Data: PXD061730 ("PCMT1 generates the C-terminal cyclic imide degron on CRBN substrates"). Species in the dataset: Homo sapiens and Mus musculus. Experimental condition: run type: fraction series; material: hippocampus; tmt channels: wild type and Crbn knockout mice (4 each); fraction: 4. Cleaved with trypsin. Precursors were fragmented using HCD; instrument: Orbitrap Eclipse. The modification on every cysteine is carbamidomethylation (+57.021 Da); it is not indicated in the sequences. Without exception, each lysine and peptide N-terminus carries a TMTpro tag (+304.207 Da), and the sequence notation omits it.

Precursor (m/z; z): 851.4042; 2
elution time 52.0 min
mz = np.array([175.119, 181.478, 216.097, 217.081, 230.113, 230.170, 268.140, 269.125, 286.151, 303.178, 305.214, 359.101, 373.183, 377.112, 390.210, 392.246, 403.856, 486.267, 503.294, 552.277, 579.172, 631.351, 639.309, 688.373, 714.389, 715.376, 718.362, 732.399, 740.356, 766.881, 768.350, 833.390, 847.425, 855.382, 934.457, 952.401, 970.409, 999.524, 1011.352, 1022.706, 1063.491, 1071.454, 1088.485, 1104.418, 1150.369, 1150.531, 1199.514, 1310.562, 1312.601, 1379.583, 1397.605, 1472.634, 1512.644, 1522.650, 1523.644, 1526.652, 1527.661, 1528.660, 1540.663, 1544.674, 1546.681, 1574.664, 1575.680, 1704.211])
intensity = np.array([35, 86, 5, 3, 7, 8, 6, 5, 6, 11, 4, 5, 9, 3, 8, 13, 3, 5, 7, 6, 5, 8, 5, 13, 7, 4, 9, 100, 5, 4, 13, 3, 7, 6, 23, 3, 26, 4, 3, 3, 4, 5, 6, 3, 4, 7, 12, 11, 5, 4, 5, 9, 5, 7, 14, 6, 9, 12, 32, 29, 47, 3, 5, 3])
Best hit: SCSESDTQLSQR [0.99]
Mods: only the fixed ones
Molecular formula: C60[13C]7H113N19[15N]2O28S
Mass error: -1.3 ppm
Bonds covered: 11 of 11
Protein's organism: Mus musculus
Order not shown by the fragments: none
Peak labels: y1+ (175.12), y2+ (303.18), y3+ (390.21), y4+ (503.29), y5+ (631.35), y6+ (732.40), y7+ (847.43), y8+ (934.46), y9+ (1063.49), y10+ (1150.53), y11+ (1310.56), b1+ (392.25), b2+ (552.28), b3+ (639.31), b4+ (768.35), b5+ (855.38), b6+ (970.41), b7+ (1071.45), b8+ (1199.51), b9+ (1312.60), y2-NH3+ (286.15), y3-NH3+ (373.18), y4-NH3+ (486.27), y6-H2O+ (714.39), y6-NH3+ (715.38), b6-H2O+ (952.40), a4+ (740.36), internal SQ (216.10), internal SE (217.08), internal TQ (230.11), internal CSE-H2O (359.10), internal CSE (377.11), cleaved tag (305.21)